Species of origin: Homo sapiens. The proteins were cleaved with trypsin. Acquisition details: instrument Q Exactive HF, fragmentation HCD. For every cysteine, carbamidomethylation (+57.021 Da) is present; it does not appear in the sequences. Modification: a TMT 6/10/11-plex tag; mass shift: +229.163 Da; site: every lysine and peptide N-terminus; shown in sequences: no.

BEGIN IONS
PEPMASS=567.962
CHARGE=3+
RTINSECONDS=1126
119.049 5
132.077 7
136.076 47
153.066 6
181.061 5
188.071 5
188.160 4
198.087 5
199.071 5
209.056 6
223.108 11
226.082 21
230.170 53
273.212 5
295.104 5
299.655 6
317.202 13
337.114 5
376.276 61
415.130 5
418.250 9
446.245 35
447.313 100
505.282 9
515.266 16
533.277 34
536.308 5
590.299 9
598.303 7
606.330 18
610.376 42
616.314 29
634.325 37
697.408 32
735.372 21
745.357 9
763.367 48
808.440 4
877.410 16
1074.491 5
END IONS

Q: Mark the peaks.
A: {"376.276": "y1 +K", "447.313": "y2 +A", "610.376": "y3 +Y", "697.408": "y4 +S", "317.202": "b1 +S", "446.245": "b2 +E", "533.277": "b3 +S", "634.325": "b4 +T", "763.367": "b5 +E", "877.410": "b6 +N", "808.440": "y5-NH3", "515.266": "b3-H2O", "616.314": "b4-H2O", "745.357": "b5-H2O", "1074.491": "b8-H2O", "418.250": "a2", "505.282": "a3", "606.330": "a4", "735.372": "a5", "136.076": "imm Y", "230.170": "tag ion"}

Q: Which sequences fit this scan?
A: SESTENQSYAK
Estimated probability: 99%

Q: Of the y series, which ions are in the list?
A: y1, y2, y3 and y4.

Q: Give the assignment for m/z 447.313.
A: The signal at m/z 447.313 corresponds to y2, namely the last 2 residues (AK), charge 1+.